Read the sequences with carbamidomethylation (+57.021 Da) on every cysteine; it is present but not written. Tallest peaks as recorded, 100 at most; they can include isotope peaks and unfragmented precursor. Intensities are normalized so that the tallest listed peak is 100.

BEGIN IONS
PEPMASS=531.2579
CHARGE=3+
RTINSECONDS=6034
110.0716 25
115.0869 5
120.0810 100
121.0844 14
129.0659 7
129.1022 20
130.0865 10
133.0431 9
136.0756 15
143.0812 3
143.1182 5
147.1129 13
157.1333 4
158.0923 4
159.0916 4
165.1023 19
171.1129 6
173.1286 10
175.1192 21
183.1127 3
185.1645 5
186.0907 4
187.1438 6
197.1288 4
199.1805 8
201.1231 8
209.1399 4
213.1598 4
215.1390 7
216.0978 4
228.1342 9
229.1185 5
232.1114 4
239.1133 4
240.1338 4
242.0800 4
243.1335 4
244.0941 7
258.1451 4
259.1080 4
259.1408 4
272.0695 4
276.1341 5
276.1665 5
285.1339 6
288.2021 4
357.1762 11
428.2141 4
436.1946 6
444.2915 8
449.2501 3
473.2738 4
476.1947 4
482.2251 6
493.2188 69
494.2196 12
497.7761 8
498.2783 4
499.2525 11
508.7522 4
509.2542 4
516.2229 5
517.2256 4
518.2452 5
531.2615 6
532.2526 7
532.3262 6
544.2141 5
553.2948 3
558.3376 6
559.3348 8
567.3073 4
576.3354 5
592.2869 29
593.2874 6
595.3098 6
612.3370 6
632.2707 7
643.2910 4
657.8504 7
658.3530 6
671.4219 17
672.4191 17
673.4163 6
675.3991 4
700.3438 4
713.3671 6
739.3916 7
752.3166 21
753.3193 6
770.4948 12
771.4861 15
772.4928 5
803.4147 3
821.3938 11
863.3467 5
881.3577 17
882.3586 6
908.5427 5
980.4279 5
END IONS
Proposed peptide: AALNELVECVGCTR
P(correct): 99%
Modifications: only the fixed ones | Monoisotopic mass: 1590.7494 Da | Matched intensity: 32% | Bond coverage: 10 of 13 | Source protein: Serine/threonine-protein phosphatase 2A 56 kDa regulatory subunit beta isoform (Ppp2r5b, Q6PD28) | Location: 105-118 | Neutral mass: 1590.752 Da | Order not shown by the fragments: L3-E5
Labelled peaks:
  175.1192 y1
  276.1665 y2
  436.1946 y3
  493.2188 y4
  592.2869 y5
  752.3166 y6
  881.3577 y7
  980.4279 y8
  143.0812 b2
  499.2525 b5
  612.3370 b6
  158.0923 y1-17
  259.1408 y2-17
  476.1947 y4-17
  863.3467 y7-18
  482.2251 b5-17
  595.3098 b6-17
  115.0869 a2
  357.1762 internal LNE
  428.2141 internal ALNE
  133.0431 immonium C(cam)
  494.2196 y4 iso1
  593.2874 y5 iso1
  753.3193 y6 iso1
  882.3586 y7 iso1

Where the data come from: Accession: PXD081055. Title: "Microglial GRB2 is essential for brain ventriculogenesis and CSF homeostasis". The sample under study is from Mus musculus. The digestion used trypsin. Spectra were acquired by HCD fragmentation; the instrument was Q Exactive Plus.